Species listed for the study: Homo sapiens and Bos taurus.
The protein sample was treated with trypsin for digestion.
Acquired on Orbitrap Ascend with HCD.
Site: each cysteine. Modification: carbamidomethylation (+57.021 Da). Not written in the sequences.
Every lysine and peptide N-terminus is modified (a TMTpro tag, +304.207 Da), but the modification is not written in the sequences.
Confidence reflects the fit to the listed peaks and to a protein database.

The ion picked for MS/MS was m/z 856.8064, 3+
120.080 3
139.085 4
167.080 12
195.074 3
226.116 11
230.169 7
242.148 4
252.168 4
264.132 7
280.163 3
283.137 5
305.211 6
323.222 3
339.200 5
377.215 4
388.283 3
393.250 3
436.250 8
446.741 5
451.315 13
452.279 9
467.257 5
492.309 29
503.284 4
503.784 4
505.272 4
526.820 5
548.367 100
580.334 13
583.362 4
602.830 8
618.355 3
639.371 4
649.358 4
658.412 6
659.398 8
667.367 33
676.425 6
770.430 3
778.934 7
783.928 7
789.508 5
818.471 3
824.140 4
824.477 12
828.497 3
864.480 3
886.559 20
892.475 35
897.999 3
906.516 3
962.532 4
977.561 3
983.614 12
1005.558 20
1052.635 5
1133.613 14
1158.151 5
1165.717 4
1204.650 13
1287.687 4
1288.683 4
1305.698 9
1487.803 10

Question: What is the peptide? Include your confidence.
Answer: FQSPQIQATIS[Phospho]PPLQPK (confidence 0.99)

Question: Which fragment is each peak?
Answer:
120.08,imm F
226.12,internal-PQ
242.15,internal-QI
305.21,intact tag
339.20,internal-PQI
436.25,internal-PPLQ
451.32,y1
452.28,b1
467.26,internal-PQIQ
492.31,y6^2
526.82,y7-H3PO4^2
548.37,y2
580.33,b2
583.36,y8-H3PO4^2
639.37,a3
649.36,b3-H2O
658.41,y3-H2O
659.40,y3-NH3
667.37,b3
676.43,y3
789.51,y4
824.14,precursor-H3PO4^3
824.48,precursor-H3PO4^3+i
864.48,a5
886.56,y5
892.48,b5
977.56,a6
983.61,y6
1005.56,b6
1052.64,y7-H3PO4
1133.61,b7
1165.72,y8-H3PO4
1204.65,b8
1287.69,b9-H2O
1288.68,b9-NH3
1305.70,b9
1487.80,b11-H3PO4